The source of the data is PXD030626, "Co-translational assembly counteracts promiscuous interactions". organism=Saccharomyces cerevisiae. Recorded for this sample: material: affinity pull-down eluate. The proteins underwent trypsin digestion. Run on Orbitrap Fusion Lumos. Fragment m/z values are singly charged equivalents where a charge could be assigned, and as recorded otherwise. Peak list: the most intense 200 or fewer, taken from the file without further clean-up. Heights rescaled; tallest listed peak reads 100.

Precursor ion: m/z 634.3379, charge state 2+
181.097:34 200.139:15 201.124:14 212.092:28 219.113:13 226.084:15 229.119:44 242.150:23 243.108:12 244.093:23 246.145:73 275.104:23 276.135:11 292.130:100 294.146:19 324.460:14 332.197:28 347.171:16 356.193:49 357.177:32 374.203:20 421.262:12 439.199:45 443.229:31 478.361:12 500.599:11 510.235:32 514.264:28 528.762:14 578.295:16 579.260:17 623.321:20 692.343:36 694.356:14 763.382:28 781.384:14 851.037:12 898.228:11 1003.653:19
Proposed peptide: YQFALASLQNL
Match confidence: 0.99
Competing matches: none close
Mods: none; Chemical formula: C59H90N14O17; Theoretical neutral mass: 1266.6608 Da; Share of listed intensity explained: 66%; From protein: Methionine--tRNA ligase, cytoplasmic (MES1, P00958); Residues: 80-90; Species: Saccharomyces cerevisiae; Observed mass: 1266.661 Da; Termini: one end was not made by the enzyme; Order not fixed by the main ion series: Y1-Q2, N10-L11
Peak assignments: 201.124 [int. SL], 219.113 [int. FA], 229.119 [y2-NH3], 242.150 [int. LQ], 243.108 [int. QN], 246.145 [y2], 275.104 [b2-NH3], 276.135 [int. QF], 292.130 [b2], 332.197 [int. FAL], 347.171 [int. QFA], 356.193 [y3-H2O], 357.177 [y3-NH3], 374.203 [y3], 439.199 [b3], 443.229 [int. SLQN], 510.235 [b4], 623.321 [b5], 694.356 [b6], 763.382 [b7-H2O], 781.384 [b7]